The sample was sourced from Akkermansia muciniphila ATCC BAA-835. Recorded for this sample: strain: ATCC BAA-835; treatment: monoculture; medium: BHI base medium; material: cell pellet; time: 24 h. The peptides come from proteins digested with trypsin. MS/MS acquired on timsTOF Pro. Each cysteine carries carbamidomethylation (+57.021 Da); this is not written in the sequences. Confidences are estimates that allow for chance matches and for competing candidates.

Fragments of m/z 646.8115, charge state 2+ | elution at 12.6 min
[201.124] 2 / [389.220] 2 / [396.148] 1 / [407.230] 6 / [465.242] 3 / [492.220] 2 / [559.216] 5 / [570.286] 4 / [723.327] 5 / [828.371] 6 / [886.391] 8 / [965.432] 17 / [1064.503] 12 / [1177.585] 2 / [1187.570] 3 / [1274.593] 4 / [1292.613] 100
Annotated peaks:
ion	m/z
y3 +PYK	407.230
y4 +Y	570.286
y6 +EE	828.371
y7 +H	965.432
y8 +V	1064.503
y9 +L	1177.585
b4	465.242
b6 +EE	723.327
b7 +Y	886.391
b8²⁺ +P	492.220
y3-H2O	389.220
a2	201.124
precursor	1292.613
int. HEE	396.148
int. HEEY	559.216
Possible peptides:
1. DLVHEEYPYK, near certain
Elemental formula: C60H85N13O19 | Monoisotopic mass: 1291.6085 Da | Explained intensity: 96% | Measured neutral mass: 1291.608 Da